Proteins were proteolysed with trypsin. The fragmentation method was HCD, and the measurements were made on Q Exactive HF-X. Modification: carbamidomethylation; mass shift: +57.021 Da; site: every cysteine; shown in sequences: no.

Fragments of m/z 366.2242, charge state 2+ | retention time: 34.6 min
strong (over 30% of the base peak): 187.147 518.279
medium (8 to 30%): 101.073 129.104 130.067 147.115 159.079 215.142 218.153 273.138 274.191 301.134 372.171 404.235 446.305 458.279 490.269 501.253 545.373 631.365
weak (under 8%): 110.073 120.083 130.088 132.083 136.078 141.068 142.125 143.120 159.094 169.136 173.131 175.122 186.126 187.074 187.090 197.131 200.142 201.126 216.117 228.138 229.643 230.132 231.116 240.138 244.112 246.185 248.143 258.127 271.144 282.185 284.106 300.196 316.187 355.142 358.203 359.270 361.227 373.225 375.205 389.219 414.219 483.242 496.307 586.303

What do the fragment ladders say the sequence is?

The neutral mass of the precursor (m/z 366.2242, 2+) is 730.434 Da.

y ladder (C-terminus first), start = water + proton (19.018):
y1 147.115: +128.097 = K
y2 246.185: +99.070 = V
y3 359.270: +113.085 = L/I
y4 446.305: +87.035 = S
y5 545.373: +99.068 = V
From the end of the y ladder to the whole peptide (MH+): 186.07 = maybe W, or A + D, or E + G; order not shown

Sequence with mass gaps: [186.07 Da]VSLVK. I and L are not distinguished.

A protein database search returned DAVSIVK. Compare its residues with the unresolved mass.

The gap of 186.07 is DA, calculated 186.064.
Calculated mass 730.423 Da; observed 730.434 Da.

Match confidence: 99%
Annotation:
159.079: a2
147.115: y1
446.305: y4
215.142: y4-NH3²⁺
129.104: y1-H2O
545.373: y5
246.185: y2
187.074: b2
130.088: y1-NH3
300.196: y6-NH3²⁺
359.270: y3